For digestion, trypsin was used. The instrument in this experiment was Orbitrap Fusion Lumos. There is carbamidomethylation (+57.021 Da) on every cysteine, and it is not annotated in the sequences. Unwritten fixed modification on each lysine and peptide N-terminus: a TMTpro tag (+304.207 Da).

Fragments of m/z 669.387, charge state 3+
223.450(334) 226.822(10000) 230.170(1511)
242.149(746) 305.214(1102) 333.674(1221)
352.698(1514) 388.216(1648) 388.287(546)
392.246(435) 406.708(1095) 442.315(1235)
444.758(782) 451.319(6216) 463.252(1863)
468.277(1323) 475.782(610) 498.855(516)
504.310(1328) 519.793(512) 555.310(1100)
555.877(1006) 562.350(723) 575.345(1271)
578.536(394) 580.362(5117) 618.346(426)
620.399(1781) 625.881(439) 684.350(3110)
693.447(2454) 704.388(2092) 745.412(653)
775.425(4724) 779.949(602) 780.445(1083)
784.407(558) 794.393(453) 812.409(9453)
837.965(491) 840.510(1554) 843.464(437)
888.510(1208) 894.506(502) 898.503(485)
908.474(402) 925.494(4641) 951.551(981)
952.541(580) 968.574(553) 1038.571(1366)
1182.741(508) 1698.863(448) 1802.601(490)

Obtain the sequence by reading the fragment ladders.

Converting the precursor at m/z 669.387 (3+) to neutral mass gives 2005.139 Da.

y series, reading in from the C-terminus, initial value water plus a proton (19.018):
y1 451.319: +432.301 = K(+304.21)
y2 580.362: +129.043 = E
y3 693.447: +113.085 = L/I
y4 840.510: +147.063 = F
y5 968.574: +128.064 = Q
From the last y ion up to MH+: 1037.57 = a gap that this step does not resolve

We read the b series from the N-terminus, starting from a proton (1.007):
b1 468.277: +467.270 = Y with the terminal +304.21
b2 555.310: +87.033 = S
b3 684.350: +129.040 = E
b4 812.409: +128.059 = Q
b5 925.494: +113.085 = L/I
b6 1038.571: +113.077 = L/I

The spectrum is assigned to YSEQIIQFLEK, calculated mass 2005.138 Da. The steps do not tell L from I, so the letters chosen there are not shown by the ladders.

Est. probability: 99%
Peaks accounted for: 451.319 -> y1, 580.362 -> y2, 693.447 -> y3, 840.510 -> y4, 968.574 -> y5, 468.277 -> b1, 555.310 -> b2, 684.350 -> b3, 812.409 -> b4, 925.494 -> b5, 1038.571 -> b6, 562.350 -> y2-H2O, 951.551 -> y5-NH3, 475.782 -> y5-H2O 2+, 794.393 -> b4-H2O, 908.474 -> b5-NH3, 242.149 -> internal-QI, 305.214 -> intact tag